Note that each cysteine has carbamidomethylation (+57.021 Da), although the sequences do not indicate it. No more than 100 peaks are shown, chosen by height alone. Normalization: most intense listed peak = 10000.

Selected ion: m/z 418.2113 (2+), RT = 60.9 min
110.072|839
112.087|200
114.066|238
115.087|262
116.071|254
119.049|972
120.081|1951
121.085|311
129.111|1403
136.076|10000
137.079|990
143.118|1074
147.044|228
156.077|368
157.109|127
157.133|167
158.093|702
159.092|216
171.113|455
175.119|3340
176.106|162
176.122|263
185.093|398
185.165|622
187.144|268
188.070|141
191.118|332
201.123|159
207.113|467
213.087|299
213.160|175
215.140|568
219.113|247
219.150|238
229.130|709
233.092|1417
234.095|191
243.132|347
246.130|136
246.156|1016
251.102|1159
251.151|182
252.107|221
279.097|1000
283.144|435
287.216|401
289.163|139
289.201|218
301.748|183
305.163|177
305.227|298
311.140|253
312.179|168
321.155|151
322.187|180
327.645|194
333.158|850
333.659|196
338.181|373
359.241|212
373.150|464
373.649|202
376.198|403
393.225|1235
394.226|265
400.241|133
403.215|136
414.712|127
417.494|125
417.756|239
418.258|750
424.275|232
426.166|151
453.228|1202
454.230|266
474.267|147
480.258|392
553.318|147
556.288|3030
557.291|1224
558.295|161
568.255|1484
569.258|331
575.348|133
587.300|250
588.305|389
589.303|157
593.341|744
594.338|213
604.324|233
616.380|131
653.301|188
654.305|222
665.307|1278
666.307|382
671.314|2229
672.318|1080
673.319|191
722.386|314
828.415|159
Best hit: VAPDMFR (near certain)
Elemental formula: C37H58N10O10S
Calculated mass: 834.4058 Da
Precursor mass error: +2.7 ppm
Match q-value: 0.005
From protein: Peptidyl-glycine alpha-amidating monooxygenase (PAM, P19021)
Protein positions: 333-339
Residues the ladder does not order: V1-A2
Interpreted peaks: 175.119 y1, 322.187 y2, 453.228 y3, 568.255 y4, 665.307 y5, 333.158 y5++, 171.113 b2, 157.109 y1-H2O, 158.093 y1-NH3, 305.163 y2-NH3, 143.118 a2, 112.087 imm. R-NH3, 120.081 imm. F, 121.085 imm. F 13C, 176.122 y1 13C, 333.659 y5++ 13C, 454.230 y3 13C, 569.258 y4 13C, 666.307 y5 13C

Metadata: The biological material was derived from Homo sapiens. Experimental condition: material: brain tissue, entorhinal cortex; clinical group: Alzheimer's disease (Braak stage III-IV); extract: NAS-d3 chemical acetylation, unenriched peptides (global proteome and acetylome). Digestion protease: trypsin. Acquisition details: instrument Q Exactive HF, fragmentation HCD.